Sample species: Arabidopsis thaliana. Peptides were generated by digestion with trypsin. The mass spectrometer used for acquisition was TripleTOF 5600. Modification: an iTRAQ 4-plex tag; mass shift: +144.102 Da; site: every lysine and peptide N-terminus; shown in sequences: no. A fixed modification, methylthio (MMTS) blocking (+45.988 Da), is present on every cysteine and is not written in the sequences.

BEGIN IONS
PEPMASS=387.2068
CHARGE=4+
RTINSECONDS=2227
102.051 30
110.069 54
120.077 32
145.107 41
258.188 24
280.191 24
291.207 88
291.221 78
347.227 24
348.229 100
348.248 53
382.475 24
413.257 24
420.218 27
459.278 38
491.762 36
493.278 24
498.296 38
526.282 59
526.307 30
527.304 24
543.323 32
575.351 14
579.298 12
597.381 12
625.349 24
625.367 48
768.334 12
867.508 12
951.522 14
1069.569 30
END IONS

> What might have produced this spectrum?
LMHVLEDSEGK
ID confidence: high

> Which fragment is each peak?
348.229 y2
526.282 b3
110.069 Imm-H
625.367 b4
498.296 a3
491.762 b7^2+
579.298 y9^2+

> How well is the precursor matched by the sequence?
Theory gives m/z 387.2101; the error is then -8.5 ppm.

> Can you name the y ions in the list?
y2 and y9.

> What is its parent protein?
Replication factor C subunit 1 (AT9943_LOCUS19747, A0A7G2FCM3), residues 355 to 365; it is shared, with other genes numbering 1.